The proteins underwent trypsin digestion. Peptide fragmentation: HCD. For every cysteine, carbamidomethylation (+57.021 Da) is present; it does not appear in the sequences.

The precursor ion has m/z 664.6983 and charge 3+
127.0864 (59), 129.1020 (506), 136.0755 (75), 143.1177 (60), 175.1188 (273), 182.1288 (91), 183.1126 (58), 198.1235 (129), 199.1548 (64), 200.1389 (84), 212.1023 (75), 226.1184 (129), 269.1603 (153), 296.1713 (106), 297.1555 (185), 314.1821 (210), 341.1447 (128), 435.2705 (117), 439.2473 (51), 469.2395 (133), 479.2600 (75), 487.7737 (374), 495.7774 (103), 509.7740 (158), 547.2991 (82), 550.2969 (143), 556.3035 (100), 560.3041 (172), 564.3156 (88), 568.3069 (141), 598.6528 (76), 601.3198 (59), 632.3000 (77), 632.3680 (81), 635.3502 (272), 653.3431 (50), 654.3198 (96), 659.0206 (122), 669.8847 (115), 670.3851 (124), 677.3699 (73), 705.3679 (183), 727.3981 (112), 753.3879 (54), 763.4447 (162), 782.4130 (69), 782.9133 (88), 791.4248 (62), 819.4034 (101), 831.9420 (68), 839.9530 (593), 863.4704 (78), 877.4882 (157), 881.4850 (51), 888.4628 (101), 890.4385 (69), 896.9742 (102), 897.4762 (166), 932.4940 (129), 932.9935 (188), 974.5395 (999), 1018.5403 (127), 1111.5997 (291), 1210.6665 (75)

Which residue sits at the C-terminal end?
R, arginine.

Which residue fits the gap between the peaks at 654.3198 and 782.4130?
The separation is 128.0932, consistent with lysine (K) at residue mass 128.0950.

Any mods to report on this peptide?
No.

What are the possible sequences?
1. KANPQDKVHPNKAEFIR (99%)

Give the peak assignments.
175.1188 = y1 | 435.2705 = y3 | 564.3156 = y4 | 635.3502 = y5 | 763.4447 = y6 | 877.4882 = y7 | 439.2473 = y7 2+ | 974.5395 = y8 | 487.7737 = y8 2+ | 1111.5997 = y9 | 556.3035 = y9 2+ | 1210.6665 = y10 | 669.8847 = y11 2+ | 727.3981 = y12 2+ | 791.4248 = y13 2+ | 839.9530 = y14 2+ | 560.3041 = y14 3+ | 896.9742 = y15 2+ | 932.4940 = y16 2+ | 200.1389 = b2 | 314.1821 = b3 | 654.3198 = b6 | 782.4130 = b7 | 881.4850 = b8 | 1018.5403 = b9 | 509.7740 = b9 2+ | 479.2600 = y8-NH3 2+ | 547.2991 = y9-H2O 2+ | 782.9133 = y13-NH3 2+ | 888.4628 = y15-NH3 2+ | 182.1288 = b2-H2O | 183.1126 = b2-NH3 | 296.1713 = b3-H2O | 297.1555 = b3-NH3 | 863.4704 = b8-H2O | 659.0206 = precursor-NH3 3+ | 198.1235 = internal-PQ-CO | 212.1023 = internal-NP | 226.1184 = internal-PQ | 341.1447 = internal-PQD | 469.2395 = internal-PQDK | 568.3069 = internal-PQDKV | 705.3679 = internal-PQDKVH | 670.3851 = y11 2+ isotope | 897.4762 = y15 2+ isotope | 932.9935 = y16 2+ isotope